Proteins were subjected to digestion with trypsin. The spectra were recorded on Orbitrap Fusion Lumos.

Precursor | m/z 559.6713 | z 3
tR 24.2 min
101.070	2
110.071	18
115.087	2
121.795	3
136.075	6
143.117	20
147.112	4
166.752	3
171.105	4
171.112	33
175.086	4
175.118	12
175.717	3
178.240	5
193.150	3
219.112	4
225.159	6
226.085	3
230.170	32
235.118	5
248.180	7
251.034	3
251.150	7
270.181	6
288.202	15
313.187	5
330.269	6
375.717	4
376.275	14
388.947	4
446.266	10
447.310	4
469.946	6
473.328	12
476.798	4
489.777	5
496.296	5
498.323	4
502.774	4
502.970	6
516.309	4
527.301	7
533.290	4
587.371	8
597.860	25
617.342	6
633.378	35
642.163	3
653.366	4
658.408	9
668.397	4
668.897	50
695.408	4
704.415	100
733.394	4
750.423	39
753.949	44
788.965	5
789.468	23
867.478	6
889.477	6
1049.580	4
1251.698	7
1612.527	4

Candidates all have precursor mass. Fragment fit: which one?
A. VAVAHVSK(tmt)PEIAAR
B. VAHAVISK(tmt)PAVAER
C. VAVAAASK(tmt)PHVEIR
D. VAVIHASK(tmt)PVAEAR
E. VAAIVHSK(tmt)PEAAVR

Answer: C

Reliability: very strong, 99%
Explained peaks:
704.415 y(11)++
668.897 y(10)++
753.949 y(12)++
750.423 y(6)+
633.378 y(9)++
171.112 b(2)+
230.170 whole tag
597.860 y(8)++
789.468 y(13)++
143.117 a(2)+
110.071 H immonium
288.202 y(2)+
175.118 y(1)+
587.371 int. AASK(tmt)
502.970 y(12)+++
270.181 b(3)+
469.946 y(11)+++
313.187 int. AVAA
235.118 int. PH
375.717 y(6)++
653.366 y(5)+
695.408 b(12)++
516.309 y(4)+
733.394 y(6)-NH3+